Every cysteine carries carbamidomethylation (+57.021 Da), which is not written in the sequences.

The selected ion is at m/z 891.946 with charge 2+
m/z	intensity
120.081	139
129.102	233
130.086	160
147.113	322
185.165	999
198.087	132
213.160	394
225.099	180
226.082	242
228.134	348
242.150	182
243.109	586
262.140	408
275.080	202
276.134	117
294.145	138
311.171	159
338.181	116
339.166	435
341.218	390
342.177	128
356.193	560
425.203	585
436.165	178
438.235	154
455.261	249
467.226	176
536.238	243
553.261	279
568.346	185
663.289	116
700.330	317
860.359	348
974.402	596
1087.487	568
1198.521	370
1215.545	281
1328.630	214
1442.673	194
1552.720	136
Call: LVQNLQLNCFQYDK, 0.99
Formula: C79H123N21O24S
Calculated monoisotopic mass: 1781.8771 Da
Precursor neutral mass: 1781.877 Da
Order not shown by the fragments: L1-V2
Peaks accounted for:
120.081: F immonium
129.102: y(1)-H2O
130.086: y(1)-NH3
147.113: y(1)
185.165: a(2)
213.160: b(2)
228.134: int. VQ
242.150: int. LQ
243.109: int. QN
262.140: y(2)
275.080: int. NC
276.134: int. FQ
341.218: b(3)
342.177: int. VQN
356.193: int. QNL
425.203: y(3)
436.165: int. CFQ
438.235: b(4)-NH3
455.261: b(4)
536.238: y(4)-NH3
553.261: y(4)
568.346: b(5)
700.330: y(5)
860.359: y(6)
974.402: y(7)
1087.487: y(8)
1198.521: y(9)-NH3
1215.545: y(9)
1328.630: y(10)
1442.673: y(11)
1552.720: y(12)-H2O

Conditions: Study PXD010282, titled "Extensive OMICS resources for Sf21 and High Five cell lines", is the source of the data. The study's record names Spodoptera frugiperda and Trichoplusia ni. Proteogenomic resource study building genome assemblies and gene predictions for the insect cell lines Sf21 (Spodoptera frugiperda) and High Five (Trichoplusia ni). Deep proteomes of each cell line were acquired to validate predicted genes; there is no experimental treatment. Sample details: strain: Sf21; material: cells; extract: tryptic peptides, high pH reversed-phase prefractionated; method: MaxQuant Andromeda peak list, HCD FTMS. Digestion was done with trypsin. Fragment peaks have been charge-reduced to 1+ wherever their charge could be determined.